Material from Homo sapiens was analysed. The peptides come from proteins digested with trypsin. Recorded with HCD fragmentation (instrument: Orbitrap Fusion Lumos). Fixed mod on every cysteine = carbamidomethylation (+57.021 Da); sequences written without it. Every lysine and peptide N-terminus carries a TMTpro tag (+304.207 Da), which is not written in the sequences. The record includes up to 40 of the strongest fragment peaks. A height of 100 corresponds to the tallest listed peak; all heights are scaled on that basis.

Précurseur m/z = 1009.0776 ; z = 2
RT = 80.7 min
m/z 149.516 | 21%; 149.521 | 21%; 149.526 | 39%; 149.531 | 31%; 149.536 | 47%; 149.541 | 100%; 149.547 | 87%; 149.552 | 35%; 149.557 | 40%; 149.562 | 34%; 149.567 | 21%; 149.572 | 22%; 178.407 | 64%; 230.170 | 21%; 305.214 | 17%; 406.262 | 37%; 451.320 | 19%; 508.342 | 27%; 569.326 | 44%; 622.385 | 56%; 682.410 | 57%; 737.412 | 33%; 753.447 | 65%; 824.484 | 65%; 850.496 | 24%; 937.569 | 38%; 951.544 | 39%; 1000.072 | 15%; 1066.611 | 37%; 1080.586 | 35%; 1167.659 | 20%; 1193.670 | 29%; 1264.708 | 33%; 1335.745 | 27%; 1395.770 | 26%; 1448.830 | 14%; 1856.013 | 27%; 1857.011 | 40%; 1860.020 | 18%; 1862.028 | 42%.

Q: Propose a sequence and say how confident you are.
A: {"TYLAALETLDNGK": "99%"}

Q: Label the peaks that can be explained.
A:
m/z 305.214: intact tag
m/z 406.262: b1
m/z 451.320: y1
m/z 508.342: y2
m/z 569.326: b2
m/z 622.385: y3
m/z 682.410: b3
m/z 737.412: y4
m/z 753.447: b4
m/z 824.484: b5
m/z 850.496: y5
m/z 937.569: b6
m/z 951.544: y6
m/z 1000.072: parent-H2O^2
m/z 1066.611: b7
m/z 1080.586: y7
m/z 1167.659: b8
m/z 1193.670: y8
m/z 1264.708: y9
m/z 1335.745: y10
m/z 1395.770: b10
m/z 1448.830: y11

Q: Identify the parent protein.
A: Aldehyde dehydrogenase, mitochondrial (ALDH2, P05091), residues 117 to 129.

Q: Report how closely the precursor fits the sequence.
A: The m/z should be 1009.0767 in theory, so the error is +0.9 ppm.